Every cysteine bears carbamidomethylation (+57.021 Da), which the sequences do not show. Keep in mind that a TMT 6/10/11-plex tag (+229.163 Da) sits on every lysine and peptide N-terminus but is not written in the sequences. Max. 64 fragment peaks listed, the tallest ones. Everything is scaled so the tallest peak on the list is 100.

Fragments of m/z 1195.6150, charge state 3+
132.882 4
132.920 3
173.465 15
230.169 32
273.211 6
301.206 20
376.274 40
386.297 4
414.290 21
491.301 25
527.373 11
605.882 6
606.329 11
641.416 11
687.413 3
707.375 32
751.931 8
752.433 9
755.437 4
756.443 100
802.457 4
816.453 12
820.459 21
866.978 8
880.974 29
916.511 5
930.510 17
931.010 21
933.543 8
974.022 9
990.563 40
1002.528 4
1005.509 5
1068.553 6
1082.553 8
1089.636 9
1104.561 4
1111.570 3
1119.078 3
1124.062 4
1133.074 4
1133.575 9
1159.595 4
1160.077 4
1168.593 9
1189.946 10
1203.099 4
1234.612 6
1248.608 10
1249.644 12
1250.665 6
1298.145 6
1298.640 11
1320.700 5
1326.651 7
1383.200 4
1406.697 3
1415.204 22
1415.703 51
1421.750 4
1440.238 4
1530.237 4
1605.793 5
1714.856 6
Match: AILNDPKYEEEVSGCTACVGLITDDK [99%]
Elemental formula: C146[13C]12H257N34[15N]3O52S2
Calculated mass: 3583.8358 Da
Error: -3.5 ppm
Intensity explained: 87%
Source protein: Protein phosphatase 2C homolog 2 (CTHT_0050940, G0SD91)
Observed mass: 3583.823 Da
Residues the ladder does not order: P6-K7
Annotated peaks: y1 at 376.274 | y2 at 491.301 | y3 at 606.329 | y4 at 707.375 | y5 at 820.459 | y6 at 933.543 | y7 at 990.563 | y8 at 1089.636 | y10 at 1320.700 | y11 at 1421.750 | y21²⁺ at 1415.204 | b1 at 301.206 | b2 at 414.290 | b3 at 527.373 | b4 at 641.416 | b5 at 756.443 | b7²⁺ at 605.882 | b8²⁺ at 687.413 | b9²⁺ at 751.931 | b10²⁺ at 816.453 | b11²⁺ at 880.974 | b12²⁺ at 930.510 | b13²⁺ at 974.022 | b14²⁺ at 1002.528 | b15²⁺ at 1082.553 | b16²⁺ at 1133.074 | b17²⁺ at 1168.593 | b18²⁺ at 1248.608 | b19²⁺ at 1298.145 | b20²⁺ at 1326.651 | b21²⁺ at 1383.200 | y6-NH3 at 916.511 | y21-NH3²⁺ at 1406.697 | b16-H2O²⁺ at 1124.062 | b17-H2O²⁺ at 1159.595 | b17-NH3²⁺ at 1160.077 | a1 at 273.211 | a2 at 386.297 | prec-NH3³⁺ at 1189.946 | int(PKYEEE) at 1005.509 | tag ion at 230.169 | b9²⁺ 13C at 752.433 | b12²⁺ 13C at 931.010 | b16²⁺ 13C at 1133.575 | b19²⁺ 13C at 1298.640 | y21²⁺ 13C at 1415.703

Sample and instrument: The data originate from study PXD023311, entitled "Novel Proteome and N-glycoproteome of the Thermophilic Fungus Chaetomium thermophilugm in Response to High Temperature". Species of origin: Thermochaetoides thermophila. Sample details: strain: CGMCC 3.17990; material: mycelium; medium: CCM medium; time: 3 days growth; temperature: 30, 50 and 55 °C mixed in one TMT set; fraction: 11. The protease here was trypsin. Spectra were recorded on Q Exactive Plus using HCD fragmentation.